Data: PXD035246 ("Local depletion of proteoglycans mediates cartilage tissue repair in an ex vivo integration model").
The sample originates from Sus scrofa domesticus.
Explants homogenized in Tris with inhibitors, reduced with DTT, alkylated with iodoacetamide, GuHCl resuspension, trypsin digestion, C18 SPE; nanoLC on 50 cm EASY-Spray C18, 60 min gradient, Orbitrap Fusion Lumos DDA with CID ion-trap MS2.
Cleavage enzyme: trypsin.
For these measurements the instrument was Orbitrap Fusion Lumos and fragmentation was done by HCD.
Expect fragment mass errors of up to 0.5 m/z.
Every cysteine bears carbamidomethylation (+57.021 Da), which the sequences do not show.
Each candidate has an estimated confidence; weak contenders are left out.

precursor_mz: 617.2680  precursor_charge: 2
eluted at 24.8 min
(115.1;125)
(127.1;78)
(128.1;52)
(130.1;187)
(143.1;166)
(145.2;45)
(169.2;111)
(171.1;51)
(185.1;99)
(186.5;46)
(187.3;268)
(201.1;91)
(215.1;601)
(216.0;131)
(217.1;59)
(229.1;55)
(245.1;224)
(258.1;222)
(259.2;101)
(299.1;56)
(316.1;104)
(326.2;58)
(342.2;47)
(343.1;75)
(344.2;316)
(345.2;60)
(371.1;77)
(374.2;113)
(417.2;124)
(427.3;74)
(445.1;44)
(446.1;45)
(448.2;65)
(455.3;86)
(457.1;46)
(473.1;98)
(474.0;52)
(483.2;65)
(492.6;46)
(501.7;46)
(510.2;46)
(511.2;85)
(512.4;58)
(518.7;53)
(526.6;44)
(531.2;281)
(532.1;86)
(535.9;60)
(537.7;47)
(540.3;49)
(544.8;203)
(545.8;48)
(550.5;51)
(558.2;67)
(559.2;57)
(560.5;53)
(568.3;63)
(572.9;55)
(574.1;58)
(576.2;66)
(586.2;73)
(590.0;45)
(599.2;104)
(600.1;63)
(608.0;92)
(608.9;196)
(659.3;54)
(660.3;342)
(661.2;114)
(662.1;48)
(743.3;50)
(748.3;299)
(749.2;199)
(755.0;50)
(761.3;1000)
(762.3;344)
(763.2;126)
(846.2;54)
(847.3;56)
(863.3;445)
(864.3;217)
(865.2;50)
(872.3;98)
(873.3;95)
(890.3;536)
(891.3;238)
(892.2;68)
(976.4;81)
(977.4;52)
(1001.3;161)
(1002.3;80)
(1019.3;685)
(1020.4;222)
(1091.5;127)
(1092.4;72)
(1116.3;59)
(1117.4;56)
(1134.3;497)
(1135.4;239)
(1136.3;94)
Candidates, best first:
1) VDEETENTMR[+10.0083] 99%
Chemical formula: C41[13C]6H78N10[15N]4O22S
Theoretical neutral mass: 1232.5219 Da
Precursor error: -0.3 ppm
Share of listed intensity explained: 50%
Bonds covered: 8 of 9
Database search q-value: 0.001
Order taken from the database: T8-M9
Peak annotations:
m/z 185.1: y1 +R[+10.0083]
m/z 417.2: y3 +TM
m/z 531.2: y4 +N
m/z 660.3: y5 +E
m/z 761.3: y6 +T
m/z 890.3: y7 +E
m/z 1019.3: y8 +E
m/z 1134.3: y9 +D
m/z 215.1: b2 +VD
m/z 344.2: b3 +E
m/z 473.1: b4 +E
m/z 574.1: b5 +T
m/z 299.1: y2-17
m/z 743.3: y6-18
m/z 872.3: y7-18
m/z 1001.3: y8-18
m/z 1116.3: y9-18
m/z 326.2: b3-18
m/z 455.3: b4-18
m/z 445.1: a4
m/z 316.1: y2 or a3
m/z 532.1: y4 iso1
m/z 661.2: y5 iso1
m/z 762.3: y6 iso1
m/z 891.3: y7 iso1
m/z 1002.3: y8-18 iso1
m/z 1020.4: y8 iso1
m/z 1135.4: y9 iso1